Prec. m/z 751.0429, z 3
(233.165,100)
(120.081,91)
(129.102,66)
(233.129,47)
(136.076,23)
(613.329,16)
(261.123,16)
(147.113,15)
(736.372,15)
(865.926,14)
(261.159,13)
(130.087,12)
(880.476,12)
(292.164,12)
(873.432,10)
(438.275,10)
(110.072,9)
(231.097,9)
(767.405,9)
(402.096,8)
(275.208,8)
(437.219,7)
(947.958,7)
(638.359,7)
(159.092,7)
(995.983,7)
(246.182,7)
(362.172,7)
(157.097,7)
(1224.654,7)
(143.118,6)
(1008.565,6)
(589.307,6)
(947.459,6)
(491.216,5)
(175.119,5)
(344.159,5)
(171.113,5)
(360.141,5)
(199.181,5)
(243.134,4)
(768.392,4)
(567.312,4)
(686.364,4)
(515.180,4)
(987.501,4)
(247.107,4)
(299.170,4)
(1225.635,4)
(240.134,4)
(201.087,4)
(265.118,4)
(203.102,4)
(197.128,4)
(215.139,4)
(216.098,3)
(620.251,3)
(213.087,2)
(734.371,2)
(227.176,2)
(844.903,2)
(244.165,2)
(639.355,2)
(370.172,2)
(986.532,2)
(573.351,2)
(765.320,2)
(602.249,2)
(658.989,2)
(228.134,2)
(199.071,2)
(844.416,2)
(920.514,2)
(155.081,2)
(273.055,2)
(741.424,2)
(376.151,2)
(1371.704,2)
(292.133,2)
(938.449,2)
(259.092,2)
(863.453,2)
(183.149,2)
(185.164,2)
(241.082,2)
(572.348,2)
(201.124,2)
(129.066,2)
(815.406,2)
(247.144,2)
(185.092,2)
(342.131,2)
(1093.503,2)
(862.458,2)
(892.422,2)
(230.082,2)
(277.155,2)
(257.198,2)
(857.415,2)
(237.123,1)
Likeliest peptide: FIPYTEEFSEKLEAEYKK - firm, 99%
Elemental formula: C106H155N21O33
Theoretical neutral mass: 2250.1096 Da
Explained intensity: 73%
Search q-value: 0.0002
From protein: SEC23-interacting protein (SEC23IP, Q9Y6Y8)
Protein positions: 355-372
Annotated peaks: 233.17 a2, 120.08 imm. F, 129.10 y1-H2O, 233.13 internal PY-CO, 136.08 imm. Y, 261.12 internal PY, 147.11 y1, 865.93 y14 2+, 261.16 b2, 130.09 y1-NH3, 880.48 y7, 292.16 internal YK, 438.28 y3, 231.10 internal TE, 767.41 y6, 275.21 y2, 947.96 y15 2+ isotope, 638.36 y5, 995.98 y16 2+, 362.17 internal PYT, 1224.65 y10, 1008.57 y8, 947.46 y15 2+, 491.22 internal PYTE, 344.16 internal PYT-H2O, 360.14 internal TEE, 243.13 internal LE, 567.31 y4, 686.36 y11 2+, 247.11 internal YT-H2O, 201.09 internal EA, 265.12 internal YT, 203.10 internal TE-CO, 215.14 internal LE-CO, 213.09 internal TE-H2O, 1371.70 y11, 938.45 y15-H2O 2+, 259.09 internal EE, 863.45 y7-NH3, 241.08 internal EE-H2O, 815.41 y13 2+, 342.13 internal TEE-H2O, 862.46 y7-H2O, 257.20 y2-H2O, 857.42 y14-NH3 2+, 237.12 internal YT-CO

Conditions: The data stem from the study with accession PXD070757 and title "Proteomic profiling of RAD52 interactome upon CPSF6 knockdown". organism=Homo sapiens. Proteins were cut into peptides with trypsin. Mass spectrometer Q Exactive, fragmentation HCD.